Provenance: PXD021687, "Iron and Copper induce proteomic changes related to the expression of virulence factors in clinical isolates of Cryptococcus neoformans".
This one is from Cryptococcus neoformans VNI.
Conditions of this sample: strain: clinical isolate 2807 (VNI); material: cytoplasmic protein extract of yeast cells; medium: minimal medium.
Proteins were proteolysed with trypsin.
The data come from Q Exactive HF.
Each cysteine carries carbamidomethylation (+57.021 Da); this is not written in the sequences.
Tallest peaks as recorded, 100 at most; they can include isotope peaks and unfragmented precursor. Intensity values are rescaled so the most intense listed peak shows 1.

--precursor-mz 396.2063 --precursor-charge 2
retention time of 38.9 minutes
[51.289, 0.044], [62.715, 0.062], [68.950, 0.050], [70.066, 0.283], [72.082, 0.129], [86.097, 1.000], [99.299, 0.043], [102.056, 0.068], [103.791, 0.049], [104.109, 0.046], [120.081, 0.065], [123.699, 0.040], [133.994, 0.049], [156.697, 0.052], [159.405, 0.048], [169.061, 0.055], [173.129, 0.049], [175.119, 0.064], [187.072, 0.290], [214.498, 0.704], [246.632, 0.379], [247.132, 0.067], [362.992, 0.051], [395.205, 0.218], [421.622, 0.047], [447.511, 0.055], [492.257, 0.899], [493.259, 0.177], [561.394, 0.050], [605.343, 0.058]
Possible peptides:
1. EGLPGYR, 90%
PTMs: none
Calculated monoisotopic mass: 790.3974 Da
Taxon: Cryptococcus neoformans
Precursor neutral mass: 790.398 Da
Order taken from the database: E1-G2, P4-Y6
Fragment assignments: imm(L/I) = 86.097, y4 = 492.257, y4++ = 246.632, b2 = 187.072, imm(P) = 70.066, y4 iso1 = 493.259, a1 = 102.056, y4++ iso1 = 247.132, y1 = 175.119, y5 = 605.343, b2-H2O = 169.061